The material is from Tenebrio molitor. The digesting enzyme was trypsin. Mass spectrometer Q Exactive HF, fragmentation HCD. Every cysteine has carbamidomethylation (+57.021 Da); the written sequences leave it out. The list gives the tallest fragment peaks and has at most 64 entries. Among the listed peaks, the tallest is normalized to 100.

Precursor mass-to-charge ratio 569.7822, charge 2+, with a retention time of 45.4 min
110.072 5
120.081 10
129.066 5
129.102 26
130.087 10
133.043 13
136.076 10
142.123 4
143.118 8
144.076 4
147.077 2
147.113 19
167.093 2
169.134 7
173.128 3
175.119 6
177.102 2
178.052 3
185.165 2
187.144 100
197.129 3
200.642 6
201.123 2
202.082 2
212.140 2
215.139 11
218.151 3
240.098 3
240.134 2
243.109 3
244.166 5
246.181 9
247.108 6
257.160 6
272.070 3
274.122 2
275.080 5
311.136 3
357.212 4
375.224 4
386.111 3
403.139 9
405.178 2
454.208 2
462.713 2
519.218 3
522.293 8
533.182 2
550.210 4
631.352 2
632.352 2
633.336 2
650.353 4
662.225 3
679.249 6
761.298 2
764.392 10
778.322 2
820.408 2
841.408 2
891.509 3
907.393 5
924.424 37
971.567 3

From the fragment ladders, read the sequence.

The precursor, m/z 569.7822 with charge state 2+, has neutral mass 1137.550 Da.

y-ion ladder, read starting at the C-terminus, from H2O plus a proton (19.018):
y1 147.113: +128.095 = K
y2 246.181: +99.068 = V
y3 375.224: +129.043 = E
y4 522.293: +147.069 = F
y5 650.353: +128.060 = Q
y6 764.392: +114.039 = N
y7 924.424: +160.032 = C(+57.02)
Subtract the last y ion from the whole peptide (MH+): 214.13 = a gap, perhaps L/I + T

From these steps alone: [gap 214.13]CNQFEVK.

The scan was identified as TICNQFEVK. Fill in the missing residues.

214.13 Da is TI, whose residues add up to 214.132.
The peptide's calculated mass is 1137.549 Da.

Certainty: 99%
Peak assignments: 120.081 = immonium F, 129.102 = y1-H2O, 130.087 = y1-NH3, 133.043 = immonium C(cam), 147.113 = y1, 187.144 = a2, 197.129 = b2-H2O, 215.139 = b2, 243.109 = internal-NQ, 246.181 = y2, 274.122 = internal-IC, 275.080 = internal-CN, 357.212 = y3-H2O, 375.224 = y3, 403.139 = internal-CNQ, 405.178 = internal-QFE, 454.208 = y7-NH3^2+, 462.713 = y7^2+, 519.218 = internal-NQFE, 522.293 = y4, 550.210 = internal-CNQF, 650.353 = y5, 764.392 = y6, 907.393 = y7-NH3, 924.424 = y7